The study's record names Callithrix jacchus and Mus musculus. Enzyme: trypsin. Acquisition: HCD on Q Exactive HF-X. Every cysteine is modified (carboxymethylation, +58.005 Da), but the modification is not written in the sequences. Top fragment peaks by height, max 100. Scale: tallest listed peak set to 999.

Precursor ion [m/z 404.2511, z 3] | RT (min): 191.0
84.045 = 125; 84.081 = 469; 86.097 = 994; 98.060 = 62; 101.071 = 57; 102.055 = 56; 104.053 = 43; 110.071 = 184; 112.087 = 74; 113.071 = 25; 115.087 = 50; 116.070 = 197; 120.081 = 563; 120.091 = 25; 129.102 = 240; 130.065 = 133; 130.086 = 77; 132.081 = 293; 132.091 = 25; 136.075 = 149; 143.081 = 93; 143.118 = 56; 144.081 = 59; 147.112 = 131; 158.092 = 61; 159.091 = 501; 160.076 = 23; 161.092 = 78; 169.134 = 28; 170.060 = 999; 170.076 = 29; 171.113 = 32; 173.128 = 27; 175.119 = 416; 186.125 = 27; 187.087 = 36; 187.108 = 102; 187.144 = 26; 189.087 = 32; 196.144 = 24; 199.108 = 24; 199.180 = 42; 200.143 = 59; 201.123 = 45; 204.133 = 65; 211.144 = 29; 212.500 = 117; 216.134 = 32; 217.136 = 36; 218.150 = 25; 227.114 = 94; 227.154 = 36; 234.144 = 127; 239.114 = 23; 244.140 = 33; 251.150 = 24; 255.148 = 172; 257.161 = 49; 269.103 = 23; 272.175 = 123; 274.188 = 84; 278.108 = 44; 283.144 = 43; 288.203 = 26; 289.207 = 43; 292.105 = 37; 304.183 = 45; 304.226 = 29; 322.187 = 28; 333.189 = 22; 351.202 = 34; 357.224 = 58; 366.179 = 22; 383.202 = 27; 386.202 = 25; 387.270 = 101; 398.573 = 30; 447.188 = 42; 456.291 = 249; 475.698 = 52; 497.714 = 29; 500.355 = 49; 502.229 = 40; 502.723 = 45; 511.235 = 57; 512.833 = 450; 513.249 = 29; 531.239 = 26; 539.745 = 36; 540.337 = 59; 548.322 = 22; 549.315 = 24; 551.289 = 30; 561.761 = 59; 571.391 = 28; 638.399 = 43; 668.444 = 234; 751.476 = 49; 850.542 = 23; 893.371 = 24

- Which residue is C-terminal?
  Arginine, R.

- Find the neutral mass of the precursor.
  From (m/z − 1.00728) × 3 we get 1209.731 Da.

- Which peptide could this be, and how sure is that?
  1. WLSRPALLVR | very strong, 99%

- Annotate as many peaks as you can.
  y1 175.12
y2 274.19
y3 387.27
y4 500.36
y5 571.39
y6 668.44
y8(2+) 456.29
y9(2+) 512.83
y1-NH3 158.09
y2-NH3 257.16
a2 272.18
parent-NH3(3+) 398.57
internal-LSR 357.22
imm L/I 86.10
imm R-NH3 112.09
imm W 159.09